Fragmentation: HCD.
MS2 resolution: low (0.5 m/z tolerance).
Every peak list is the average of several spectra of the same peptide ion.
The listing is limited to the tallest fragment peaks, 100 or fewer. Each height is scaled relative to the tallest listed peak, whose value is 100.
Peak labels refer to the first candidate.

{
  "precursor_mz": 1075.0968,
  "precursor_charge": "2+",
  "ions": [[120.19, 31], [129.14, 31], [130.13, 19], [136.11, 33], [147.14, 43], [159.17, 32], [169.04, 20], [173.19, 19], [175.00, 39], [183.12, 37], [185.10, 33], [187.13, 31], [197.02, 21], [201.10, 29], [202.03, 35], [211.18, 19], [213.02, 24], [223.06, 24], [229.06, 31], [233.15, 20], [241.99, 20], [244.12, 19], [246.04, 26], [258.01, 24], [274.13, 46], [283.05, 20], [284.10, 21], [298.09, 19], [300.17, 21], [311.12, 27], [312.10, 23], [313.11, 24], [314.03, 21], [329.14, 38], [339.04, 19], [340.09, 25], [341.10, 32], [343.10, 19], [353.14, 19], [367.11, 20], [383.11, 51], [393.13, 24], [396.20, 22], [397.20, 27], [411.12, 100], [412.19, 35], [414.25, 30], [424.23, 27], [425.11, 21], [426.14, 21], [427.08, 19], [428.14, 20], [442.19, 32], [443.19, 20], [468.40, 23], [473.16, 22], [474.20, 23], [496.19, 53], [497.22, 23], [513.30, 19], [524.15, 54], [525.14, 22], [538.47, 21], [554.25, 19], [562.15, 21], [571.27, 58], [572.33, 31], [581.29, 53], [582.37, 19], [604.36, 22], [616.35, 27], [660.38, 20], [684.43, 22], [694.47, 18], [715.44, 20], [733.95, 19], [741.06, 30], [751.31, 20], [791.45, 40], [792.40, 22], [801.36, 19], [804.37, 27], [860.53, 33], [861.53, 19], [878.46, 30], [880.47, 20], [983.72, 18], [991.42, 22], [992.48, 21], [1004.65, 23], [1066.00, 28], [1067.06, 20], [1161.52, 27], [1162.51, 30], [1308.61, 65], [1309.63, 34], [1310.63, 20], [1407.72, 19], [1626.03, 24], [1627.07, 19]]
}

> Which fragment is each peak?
[(147.14, "y1 +K"), (604.36, "y6"), (804.37, "y8 +TV"), (1626.03, "y17"), (274.13, "b3 +SGE"), (411.12, "b4 +H"), (524.15, "b5 +I"), (581.29, "b6 +G"), (878.46, "b9 +PAE"), (991.42, "b10 +I"), (1161.52, "b12 +GL"), (129.14, "y1-18"), (393.13, "b4-18"), (660.38, "b7-18"), (246.04, "a3"), (1066.00, "p-18^2"), (412.19, "b4 iso1"), (525.14, "b5 iso1"), (582.37, "b6 iso1"), (1627.07, "y17 iso1")]

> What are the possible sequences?
SGEHIGPAEIGLLATVGVTTVK 99%

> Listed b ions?
b3, b4, b5, b6, b9, b10 and b12.